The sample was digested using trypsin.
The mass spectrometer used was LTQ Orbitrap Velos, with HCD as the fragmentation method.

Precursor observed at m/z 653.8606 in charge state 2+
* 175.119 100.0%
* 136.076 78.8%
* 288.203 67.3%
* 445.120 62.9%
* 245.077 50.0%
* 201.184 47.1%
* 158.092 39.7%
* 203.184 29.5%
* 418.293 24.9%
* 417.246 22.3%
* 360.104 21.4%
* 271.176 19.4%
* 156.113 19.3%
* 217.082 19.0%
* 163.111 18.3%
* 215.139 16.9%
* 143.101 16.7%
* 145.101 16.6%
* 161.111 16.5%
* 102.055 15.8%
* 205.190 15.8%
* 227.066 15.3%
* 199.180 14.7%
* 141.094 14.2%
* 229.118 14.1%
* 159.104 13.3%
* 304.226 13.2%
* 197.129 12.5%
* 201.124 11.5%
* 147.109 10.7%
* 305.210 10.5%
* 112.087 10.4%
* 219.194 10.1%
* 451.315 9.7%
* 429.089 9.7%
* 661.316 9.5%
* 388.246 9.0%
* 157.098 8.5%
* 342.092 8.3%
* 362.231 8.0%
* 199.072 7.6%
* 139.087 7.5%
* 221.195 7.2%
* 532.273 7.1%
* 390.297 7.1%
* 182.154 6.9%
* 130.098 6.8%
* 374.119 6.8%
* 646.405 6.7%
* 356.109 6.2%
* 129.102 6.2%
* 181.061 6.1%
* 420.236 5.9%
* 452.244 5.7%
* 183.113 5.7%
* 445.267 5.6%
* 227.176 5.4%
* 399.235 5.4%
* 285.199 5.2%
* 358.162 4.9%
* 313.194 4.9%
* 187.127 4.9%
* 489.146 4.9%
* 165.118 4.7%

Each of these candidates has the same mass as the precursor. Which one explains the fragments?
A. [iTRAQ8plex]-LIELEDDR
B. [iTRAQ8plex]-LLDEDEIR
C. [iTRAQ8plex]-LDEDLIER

Answer: B
The matched b and y ions number 2 for A, 7 for B and 3 for C.

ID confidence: almost certain, 99%
Interpreted peaks:
mz,ion
175.119,y1
288.203,y2
158.092,y1-NH3
418.293,b1
417.246,y3
360.104,DED internal
271.176,y2-NH3
102.055,immonium E
305.210,whole tag
112.087,immonium R-NH3
661.316,y5
342.092,DED-H2O internal
532.273,y4
390.297,a1
374.119,EDE internal
646.405,b3
356.109,EDE-H2O internal
399.235,y3-H2O
358.162,LDE internal
489.146,DEDE internal